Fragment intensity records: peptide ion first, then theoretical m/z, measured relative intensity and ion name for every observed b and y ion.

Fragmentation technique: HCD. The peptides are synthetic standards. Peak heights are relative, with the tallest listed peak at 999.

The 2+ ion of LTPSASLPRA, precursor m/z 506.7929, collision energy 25
215.139 61 b2
246.156 1 y2
343.209 13 y3
351.201 1 y7^2+
399.224 1 b4
399.727 999 y8^2+
450.251 26 y9^2+
456.293 6 y4
470.261 3 b5
543.325 29 y5
557.293 1 b6
614.362 34 y6
670.377 1 b7
701.394 35 y7
798.447 145 y8
899.495 2 y9

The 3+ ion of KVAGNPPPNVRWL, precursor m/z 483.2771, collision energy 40
132.102 51 y1
228.171 28 b2
235.640 4 b5^2+
284.166 8 b6^2+
299.208 29 b3
318.181 33 y2
356.229 83 b4
392.727 85 y6^2+
441.253 188 y7^2+
470.272 554 b5
474.282 67 y3
489.780 31 y8^2+
567.325 158 b6
573.351 85 y4
575.312 6 y10^2+
660.365 10 y12^2+
664.378 5 b7
687.394 158 y5
784.446 999 y6
881.499 257 y7
978.552 15 y8

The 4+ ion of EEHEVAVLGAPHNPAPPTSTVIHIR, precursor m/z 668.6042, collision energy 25
175.119 42 y1
213.135 40 y3^2+
259.092 12 b2
269.677 82 y4^2+
288.203 55 y2
319.211 63 y5^2+
369.735 87 y6^2+
396.151 77 b3
397.688 12 b7^2+
413.251 143 y7^2+
425.262 223 y3
454.230 49 b8^2+
461.893 42 b13^3+
482.740 30 b9^2+
494.244 21 b14^3+
513.951 13 y14^3+
517.923 73 b15^3+
518.259 106 b10^2+
525.194 91 b4
538.346 573 y4
546.302 110 y15^3+
550.274 43 b16^3+
560.827 999 y10^2+
569.981 13 y16^3+
582.625 10 b17^3+
588.988 41 y17^3+
616.308 51 b18^3+
624.262 82 b5
626.683 56 y18^3+
635.315 72 b12^2+
637.414 181 y5
644.872 136 y12^2+
659.706 25 y19^3+
692.336 310 b13^2+
695.299 70 b6
701.894 38 y13^2+
716.408 41 y21^3+
738.462 110 y6
740.863 25 b14^2+
759.422 24 y22^3+
770.423 20 y14^2+
776.381 925 b15^2+
794.368 97 b7
795.405 50 b23^3+
805.108 17 y23^3+
818.950 36 y15^2+
824.908 21 b16^2+
825.494 147 y7
833.099 11 b24^3+
882.979 43 y17^2+
907.452 43 b8
923.958 46 b18^2+
926.542 68 y8
939.521 20 y18^2+
964.473 40 b9
967.474 15 b19^2+
1017.998 32 b20^2+
1023.595 139 y9
1035.510 56 b10
1067.532 14 b21^2+
1120.647 70 y10
1551.755 17 b15

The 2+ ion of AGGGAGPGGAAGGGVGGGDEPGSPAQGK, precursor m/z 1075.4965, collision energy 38
129.066 21 b2
147.113 49 y1
186.087 61 b3
204.134 173 y2
243.109 110 b4
314.146 60 b5
332.193 239 y3
371.167 68 b6
403.230 144 y4
468.220 83 b7
500.283 999 y5
525.242 91 b8
582.263 72 b9
587.315 128 y6
644.336 61 y7
653.300 68 b10
741.389 553 y8
749.350 11 y18^2+
781.359 12 b12
838.380 6 b13
870.432 52 y9
890.416 10 y22^2+
895.402 12 b14
985.458 11 y10
994.470 11 b15
1042.480 21 y11
1051.492 5 b16
1099.501 24 y12
1156.523 76 y13
1255.591 11 y14
1280.561 9 b19
1312.613 15 y15
1369.634 16 y16
1426.656 30 y17
1497.693 19 y18

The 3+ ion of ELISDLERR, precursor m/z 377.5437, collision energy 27
166.114 36 y2^2+
175.119 47 y1
243.134 20 b2
287.177 259 y4^2+
331.220 17 y2
344.690 63 y5^2+
388.206 999 y6^2+
444.749 656 y7^2+
501.291 35 y8^2+
775.406 6 y6

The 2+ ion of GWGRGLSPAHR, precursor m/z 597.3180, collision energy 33
175.119 999 y1
244.108 168 b2
301.130 78 b3
312.178 45 y2
447.257 35 y8^2+
457.231 148 b4
475.768 58 y9^2+
480.268 189 y4
510.262 94 b10^2+
567.300 462 y5
627.336 37 b6
680.384 49 y6
714.368 111 b7
737.405 326 y7
882.458 281 b9
1019.517 427 b10

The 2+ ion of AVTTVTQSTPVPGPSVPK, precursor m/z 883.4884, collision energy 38
147.113 57 y1
171.113 258 b2
244.166 369 y2
272.160 87 b3
343.234 36 y3
373.208 93 b4
472.277 23 b5
527.319 118 y5
573.324 10 b6
584.340 39 y6
681.393 999 y7
701.383 7 b7
780.461 31 y8
877.514 233 y9
978.562 54 y10
1065.594 89 y11
1193.652 18 y12
1294.700 67 y13

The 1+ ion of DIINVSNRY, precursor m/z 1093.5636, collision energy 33
229.118 237 b2
338.182 55 y2
342.202 213 b3
452.225 55 y3
456.245 373 b4
539.257 93 y4
555.314 198 b5
638.326 81 y5
642.346 34 b6
752.369 54 y6
865.453 56 y7
912.490 223 b8
978.537 999 y8

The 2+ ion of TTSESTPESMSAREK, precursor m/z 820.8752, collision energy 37
203.103 107 b2
290.135 7 b3
419.177 35 b4
432.257 27 y3
503.294 23 y4
517.750 103 y9^2+
590.326 77 y5
611.790 8 y11^2+
676.312 10 y12^2+
719.828 14 y13^2+
721.366 50 y6
808.398 205 y7
937.441 59 y8
1034.494 999 y9
1135.541 125 y10
1222.573 204 y11
1351.616 41 y12
1438.648 75 y13

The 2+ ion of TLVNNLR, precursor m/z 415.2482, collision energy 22
175.119 12 y1
215.139 345 b2
288.203 9 y2
308.182 48 y5^2+
314.207 30 b3
364.724 37 y6^2+
402.246 26 y3
428.250 3 b4
516.289 270 y4
542.293 2 b5
615.357 999 y5
728.441 29 y6